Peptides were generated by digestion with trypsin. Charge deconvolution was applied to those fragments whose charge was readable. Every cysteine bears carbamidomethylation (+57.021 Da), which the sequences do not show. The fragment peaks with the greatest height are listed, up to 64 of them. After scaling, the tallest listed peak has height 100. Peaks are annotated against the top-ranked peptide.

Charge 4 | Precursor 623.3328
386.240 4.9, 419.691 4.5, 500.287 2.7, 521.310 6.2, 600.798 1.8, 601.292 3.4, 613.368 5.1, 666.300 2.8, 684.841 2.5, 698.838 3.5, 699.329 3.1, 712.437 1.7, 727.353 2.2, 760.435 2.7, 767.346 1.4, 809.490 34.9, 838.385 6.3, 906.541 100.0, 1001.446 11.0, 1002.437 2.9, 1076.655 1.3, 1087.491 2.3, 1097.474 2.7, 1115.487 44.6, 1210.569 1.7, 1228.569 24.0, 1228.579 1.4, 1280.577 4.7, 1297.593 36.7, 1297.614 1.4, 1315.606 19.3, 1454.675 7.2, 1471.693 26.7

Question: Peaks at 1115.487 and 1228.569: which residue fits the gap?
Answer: Observed 113.082, residue mass 113.084, matched to leucine or isoleucine (L/I).

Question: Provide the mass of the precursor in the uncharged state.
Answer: It is 2489.302 Da, since (m/z − 1.00728) × 4 gives that value.

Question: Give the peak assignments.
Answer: {"386.240": "y4", "500.287": "y5 +N", "613.368": "y6 +L", "712.437": "y7 +V", "809.490": "y8 +P", "906.541": "y9 +P", "1076.655": "y11 +GL", "666.300": "b5", "767.346": "b6 +T", "838.385": "b7 +A", "419.691": "b7^2+", "1001.446": "b8 +Y", "1115.487": "b9 +N", "1228.569": "b10 +L", "1315.606": "b11 +S", "1471.693": "b13 +VG", "1097.474": "b9-18", "1210.569": "b10-18", "1297.593": "b11-18", "698.838": "b12-18^2+", "699.329": "b12-17^2+", "1454.675": "b13-17", "727.353": "b13-18^2+", "1087.491": "a9", "521.310": "internal PPVLN"}

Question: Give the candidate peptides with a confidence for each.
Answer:
1. DRHEQTAYNLSVGLPPVLNPAAK (confidence 0.99)

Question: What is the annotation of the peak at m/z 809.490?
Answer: mz=809.490; ion=y8; description=the last 8 residues (PVLNPAAK), charge 1+